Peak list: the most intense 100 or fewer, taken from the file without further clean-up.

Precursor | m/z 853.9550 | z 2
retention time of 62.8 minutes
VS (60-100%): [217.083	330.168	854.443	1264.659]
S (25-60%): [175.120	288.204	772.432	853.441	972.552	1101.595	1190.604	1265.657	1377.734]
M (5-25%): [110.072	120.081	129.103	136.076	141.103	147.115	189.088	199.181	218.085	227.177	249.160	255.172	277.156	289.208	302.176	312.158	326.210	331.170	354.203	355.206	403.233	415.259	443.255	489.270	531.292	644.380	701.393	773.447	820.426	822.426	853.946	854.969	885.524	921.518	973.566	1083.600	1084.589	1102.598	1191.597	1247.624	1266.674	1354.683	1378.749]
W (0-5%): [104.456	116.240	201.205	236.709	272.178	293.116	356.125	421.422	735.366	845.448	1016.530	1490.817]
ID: SEIIYESLQIQDIR
Match probability: 0.99
PTMs: none
Chemical formula: C75H123N19O26
Precursor mass error: +4.0 ppm
Backbone bonds with an ion: 12 of 13
From protein: Protein ARG5,6, mitochondrial (ARG5,6, Q01217)
Residues: 587-600
Species: Saccharomyces cerevisiae
Assigned peaks: 175.120: y1, 288.204: y2, 403.233: y3, 531.292: y4, 644.380: y5, 772.432: y6, 885.524: y7, 972.552: y8, 1101.595: y9, 1264.659: y10, 1377.734: y11, 1490.817: y12, 217.083: b2, 330.168: b3, 443.255: b4, 735.366: b6, 1083.600: y9-H2O, 1247.624: y10-NH3, 312.158: b3-H2O, 189.088: a2, 302.176: a3, 415.259: a4, 845.448: prec-NH3^2, 199.181: internal II-CO, 227.177: internal II, 249.160: internal IY-CO, 277.156: internal IY, 293.116: internal YE, 136.076: Imm-Y, 218.085: b2+i, 289.208: y2+i, 331.170: b3+i, 1102.598: y9+i, 1265.657: y10+i, 1378.749: y11+i

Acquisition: Species sampled: Saccharomyces cerevisiae. Sample details: material: mitochondria; genotype: fmp40 deletion; method: Orbitrap Exploris 480, DDA positive mode. For digestion, trypsin was used. For these spectra the fragmentation method was HCD.